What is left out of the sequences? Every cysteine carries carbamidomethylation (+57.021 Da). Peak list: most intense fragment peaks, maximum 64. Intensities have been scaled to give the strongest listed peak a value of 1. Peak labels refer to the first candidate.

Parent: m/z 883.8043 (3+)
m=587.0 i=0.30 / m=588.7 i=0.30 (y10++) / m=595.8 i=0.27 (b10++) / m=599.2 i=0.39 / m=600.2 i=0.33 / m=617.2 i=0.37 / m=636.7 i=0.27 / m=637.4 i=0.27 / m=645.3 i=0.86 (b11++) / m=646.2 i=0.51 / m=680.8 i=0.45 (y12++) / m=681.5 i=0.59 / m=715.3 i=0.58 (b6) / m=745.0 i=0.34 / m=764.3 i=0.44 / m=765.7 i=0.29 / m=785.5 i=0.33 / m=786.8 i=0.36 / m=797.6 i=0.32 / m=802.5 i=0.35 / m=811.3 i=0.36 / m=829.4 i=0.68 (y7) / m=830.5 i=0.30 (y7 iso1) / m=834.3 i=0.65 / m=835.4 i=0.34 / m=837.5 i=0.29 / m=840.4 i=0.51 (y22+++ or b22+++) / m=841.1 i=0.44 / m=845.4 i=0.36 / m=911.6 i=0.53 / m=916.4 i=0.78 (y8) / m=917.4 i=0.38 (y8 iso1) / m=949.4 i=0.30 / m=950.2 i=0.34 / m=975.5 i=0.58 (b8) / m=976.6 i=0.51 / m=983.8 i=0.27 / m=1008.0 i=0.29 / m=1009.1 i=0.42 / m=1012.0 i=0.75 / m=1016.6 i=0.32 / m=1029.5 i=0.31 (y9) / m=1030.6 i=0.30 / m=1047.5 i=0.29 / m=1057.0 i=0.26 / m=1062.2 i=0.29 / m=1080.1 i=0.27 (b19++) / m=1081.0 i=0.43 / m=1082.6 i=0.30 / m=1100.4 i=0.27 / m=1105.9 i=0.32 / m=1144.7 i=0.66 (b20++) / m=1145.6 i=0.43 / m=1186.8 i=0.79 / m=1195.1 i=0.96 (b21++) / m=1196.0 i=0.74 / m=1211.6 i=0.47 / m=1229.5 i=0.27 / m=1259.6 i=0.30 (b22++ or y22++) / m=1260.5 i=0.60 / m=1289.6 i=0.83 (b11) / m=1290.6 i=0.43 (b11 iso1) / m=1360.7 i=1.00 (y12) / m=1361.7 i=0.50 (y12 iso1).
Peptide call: MRLNAEFLSQVPSFISPLKETEL (99%)
Molecular formula: C120H193N29O36S
Theoretical neutral mass: 2648.3884 Da
Error: +1.0 ppm
Bonds covered: 11 of 22
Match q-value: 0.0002
Protein: U2 small nuclear ribonucleoprotein A' (lea1, Q9USX8)
Position in protein: 1-23
Protein's organism: Schizosaccharomyces pombe
Observed mass: 2648.391 Da

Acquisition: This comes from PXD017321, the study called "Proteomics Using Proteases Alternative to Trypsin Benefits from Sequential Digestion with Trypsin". Material from Schizosaccharomyces pombe OY26 was analysed. Experimental condition: strain: oy26; material: whole cell lysate; extract: in-gel digest with AspN. Proteins were cut into peptides with Asp-N. Spectra from LTQ Orbitrap Elite, fragmentation method CID. Fragment tolerance: 0.5 m/z.